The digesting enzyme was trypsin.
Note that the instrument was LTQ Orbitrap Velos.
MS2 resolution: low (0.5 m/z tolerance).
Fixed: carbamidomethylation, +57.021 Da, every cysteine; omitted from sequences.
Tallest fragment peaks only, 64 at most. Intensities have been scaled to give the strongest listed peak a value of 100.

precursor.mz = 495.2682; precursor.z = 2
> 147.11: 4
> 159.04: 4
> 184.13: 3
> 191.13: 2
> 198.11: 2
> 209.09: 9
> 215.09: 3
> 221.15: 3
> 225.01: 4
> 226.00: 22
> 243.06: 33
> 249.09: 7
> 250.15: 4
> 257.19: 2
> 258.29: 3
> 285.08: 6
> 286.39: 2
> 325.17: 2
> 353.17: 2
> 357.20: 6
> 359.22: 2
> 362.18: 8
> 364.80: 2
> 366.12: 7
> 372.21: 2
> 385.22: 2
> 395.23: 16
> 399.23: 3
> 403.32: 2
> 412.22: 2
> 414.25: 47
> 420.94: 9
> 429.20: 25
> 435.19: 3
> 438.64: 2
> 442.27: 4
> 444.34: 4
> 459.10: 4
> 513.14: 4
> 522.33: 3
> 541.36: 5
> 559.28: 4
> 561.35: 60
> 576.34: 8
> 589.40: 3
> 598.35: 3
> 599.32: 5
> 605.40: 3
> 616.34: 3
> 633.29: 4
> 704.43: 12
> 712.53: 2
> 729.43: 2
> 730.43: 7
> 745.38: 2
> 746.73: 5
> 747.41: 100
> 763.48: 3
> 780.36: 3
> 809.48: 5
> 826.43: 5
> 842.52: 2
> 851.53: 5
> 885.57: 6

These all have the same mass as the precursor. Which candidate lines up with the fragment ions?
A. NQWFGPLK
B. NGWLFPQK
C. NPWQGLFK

A - NQWFGPLK. Count the b and y ions that match: 11 for A, 3 for B and 2 for C.

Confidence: 99%
Annotated peaks: {"y6": 747.41, "y5": 561.35, "y4": 414.25, "b2": 243.06, "b3": 429.20, "b2-NH3": 226.00, "b4": 576.34, "y3": 357.20, "b7-NH3": 826.43, "y1": 147.11, "b2-H2O": 225.01, "imm. W": 159.04, "b4-NH3": 559.28, "b5": 633.29, "a2": 215.09, "b5-NH3": 616.34, "y6-H2O": 729.43, "b3-NH3": 412.22}